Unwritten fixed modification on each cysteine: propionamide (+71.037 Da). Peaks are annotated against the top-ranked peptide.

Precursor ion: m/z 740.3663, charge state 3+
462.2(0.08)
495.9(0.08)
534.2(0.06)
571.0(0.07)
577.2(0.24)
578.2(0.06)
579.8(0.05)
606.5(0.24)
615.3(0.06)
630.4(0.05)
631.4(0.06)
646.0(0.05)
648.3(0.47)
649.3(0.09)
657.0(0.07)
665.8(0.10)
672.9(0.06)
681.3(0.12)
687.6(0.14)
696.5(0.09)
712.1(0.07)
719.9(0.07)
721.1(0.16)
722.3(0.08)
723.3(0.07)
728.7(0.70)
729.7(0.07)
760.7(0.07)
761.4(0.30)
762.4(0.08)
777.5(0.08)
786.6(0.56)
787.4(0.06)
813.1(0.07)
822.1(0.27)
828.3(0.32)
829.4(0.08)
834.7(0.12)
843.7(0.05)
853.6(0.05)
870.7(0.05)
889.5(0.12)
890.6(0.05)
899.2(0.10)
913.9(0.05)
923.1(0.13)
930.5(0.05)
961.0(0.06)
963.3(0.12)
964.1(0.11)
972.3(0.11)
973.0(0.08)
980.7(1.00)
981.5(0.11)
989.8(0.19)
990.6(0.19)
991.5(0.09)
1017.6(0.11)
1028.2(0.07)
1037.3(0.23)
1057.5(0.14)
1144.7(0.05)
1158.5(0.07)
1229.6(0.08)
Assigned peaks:
y4 462.2
y9²⁺ 495.9
b4 534.2
y5 577.2
y5 isotope 578.2
b9²⁺ 579.8
b10-H2O²⁺ 606.5
b10²⁺ 615.3
y6-NH3 631.4
y12²⁺ 646.0
y6 648.3
y6 isotope 649.3
b11²⁺ 665.8
b5 681.3
y13-H2O²⁺ 687.6
y13²⁺ 696.5
b12-H2O²⁺ 721.1
y7 761.4
y7 isotope 762.4
b13-H2O²⁺ 777.5
b13²⁺ 786.6
b14²⁺ 822.1
b6 828.3
b6 isotope 829.4
y8 889.5
y8 isotope 890.6
y16-H2O²⁺ 899.2
b16-H2O²⁺ 913.9
b16²⁺ 923.1
y17-H2O²⁺ 980.7
y17²⁺ 989.8
b18²⁺ 1037.3
b8 1057.5
b9 1158.5
b10 1229.6
Top hit: LQYEFFTQTATQLADSVEK
Assignment confidence: secure
Modifications: none; Monoisotopic mass: 2218.0794 Da; Precursor mass error: -1.0 ppm; Matched intensity: 67%; Backbone bonds with an ion: 15 of 18; Residues the ladder does not order: L1-Q2, Y3-E4, V17-E18

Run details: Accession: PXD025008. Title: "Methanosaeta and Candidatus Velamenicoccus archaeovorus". Sample conditions: run type: fraction series; organism: Methanosaeta and Candidatus Velamenicoccus archaeovorus (enrichment culture); material: cells; medium: methanogenic medium with limonene as carbon source; extract: 10 000 S pellet (10kS cells); fraction: gel slice 02. Digestion enzyme: trypsin. Spectra were acquired by CID fragmentation; the instrument was LTQ Orbitrap Velos. Fragments were measured at unit resolution, so match them within 0.5 m/z.